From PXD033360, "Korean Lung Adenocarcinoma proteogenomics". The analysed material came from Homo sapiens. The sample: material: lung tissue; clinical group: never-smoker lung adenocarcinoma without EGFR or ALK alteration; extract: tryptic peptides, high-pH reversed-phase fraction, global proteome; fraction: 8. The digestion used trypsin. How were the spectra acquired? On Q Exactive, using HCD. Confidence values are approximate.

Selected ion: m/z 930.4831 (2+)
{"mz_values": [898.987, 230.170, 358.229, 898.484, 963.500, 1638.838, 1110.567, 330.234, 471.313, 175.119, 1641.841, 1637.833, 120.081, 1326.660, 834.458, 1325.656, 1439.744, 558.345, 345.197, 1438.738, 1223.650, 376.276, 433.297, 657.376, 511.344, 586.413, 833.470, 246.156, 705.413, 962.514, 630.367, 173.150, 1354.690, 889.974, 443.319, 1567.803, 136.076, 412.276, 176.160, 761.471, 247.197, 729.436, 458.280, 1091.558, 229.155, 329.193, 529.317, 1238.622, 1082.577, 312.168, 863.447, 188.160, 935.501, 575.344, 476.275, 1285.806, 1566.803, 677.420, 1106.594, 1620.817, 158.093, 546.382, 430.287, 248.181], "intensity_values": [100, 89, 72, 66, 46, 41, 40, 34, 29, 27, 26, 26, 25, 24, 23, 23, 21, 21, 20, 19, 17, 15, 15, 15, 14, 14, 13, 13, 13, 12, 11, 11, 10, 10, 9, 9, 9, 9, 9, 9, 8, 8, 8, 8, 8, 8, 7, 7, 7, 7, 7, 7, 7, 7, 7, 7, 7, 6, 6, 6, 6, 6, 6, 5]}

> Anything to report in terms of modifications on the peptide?
Affirmative: a TMT 6/10/11-plex tag on the N-terminus and oxidation on M11.

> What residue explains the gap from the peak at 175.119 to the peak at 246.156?
The spacing of 71.037 matches alanine (A), whose residue mass is 71.037.

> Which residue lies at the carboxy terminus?
R, arginine.

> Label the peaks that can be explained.
175.119 = y1 +R, 246.156 = y2 +A, 358.229 = b1 +[+229.1629]-Q, 471.313 = b2 +L, 558.345 = b3 +S, 705.413 = b4 +F, 834.458 = b5 +E, 963.500 = b6 +E, 1110.567 = b7 +F, 1223.650 = b8 +I, 1354.690 = b9 +M, 158.093 = y1-NH3, 329.193 = y3-CH4SO, 833.470 = y7-CH4SO, 962.514 = y8-CH4SO, 1091.558 = y9-CH4SO, 1238.622 = y10-CH4SO, 1325.656 = y11-CH4SO, 1438.738 = y12-CH4SO, 330.234 = a1, 443.319 = a2, 677.420 = a4, 935.501 = a6, 1082.577 = a7, 898.484 = precursor-CH4SO++, 120.081 = F immonium, 230.170 = whole tag, 898.987 = precursor-CH4SO++ isotope, 1326.660 = y11-CH4SO isotope, 1439.744 = y12-CH4SO isotope

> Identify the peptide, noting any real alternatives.
[+229.1629]-QLSFEEFIMLM[+15.9949]AR [strong, 90%]; else [+229.1629]-QLSFEEFIM[+15.9949]LMAR [very weak, 10%]
The peaks do not settle the modification site.

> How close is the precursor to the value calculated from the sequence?
We calculate m/z 930.4835, so the error is -0.4 ppm.